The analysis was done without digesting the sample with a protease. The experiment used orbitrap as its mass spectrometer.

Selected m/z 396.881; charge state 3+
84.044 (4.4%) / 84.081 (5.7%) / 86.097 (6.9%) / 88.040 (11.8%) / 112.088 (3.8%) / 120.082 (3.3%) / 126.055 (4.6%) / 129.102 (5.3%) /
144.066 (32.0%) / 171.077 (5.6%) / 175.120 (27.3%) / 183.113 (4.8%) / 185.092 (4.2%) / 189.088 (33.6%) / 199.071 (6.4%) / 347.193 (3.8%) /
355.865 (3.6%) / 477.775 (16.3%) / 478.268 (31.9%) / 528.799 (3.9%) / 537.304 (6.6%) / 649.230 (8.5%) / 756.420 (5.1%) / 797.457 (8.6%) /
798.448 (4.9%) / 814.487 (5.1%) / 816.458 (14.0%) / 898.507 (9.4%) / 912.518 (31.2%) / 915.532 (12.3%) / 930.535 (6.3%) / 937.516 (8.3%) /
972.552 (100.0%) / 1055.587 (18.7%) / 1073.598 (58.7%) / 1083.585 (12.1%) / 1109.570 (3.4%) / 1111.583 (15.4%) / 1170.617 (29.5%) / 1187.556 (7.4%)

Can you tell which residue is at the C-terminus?
Arginine (R)

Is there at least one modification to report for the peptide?
No, none.

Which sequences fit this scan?
DTGTMRPVRR (98%)

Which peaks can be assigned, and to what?
88.04 is a1, 112.09 is imm. R-NH3, 175.12 is y1, 189.09 is a2, 199.07 is b2-H2O, 477.78 is y8-H2O^2, 478.27 is y8-NH3^2, 537.30 is y9^2, 797.46 is y6-NH3, 814.49 is y6, 898.51 is y7-NH3, 915.53 is y7, 972.55 is y8, 1055.59 is y9-H2O, 1073.60 is y9

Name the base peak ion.
For m/z 972.552, the assignment is y8: the last 8 residues (GTMRPVRR), charge 1+.

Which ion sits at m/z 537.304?
m/z 537.304, ion y9^2, the last 9 residues (TGTMRPVRR), charge 2+.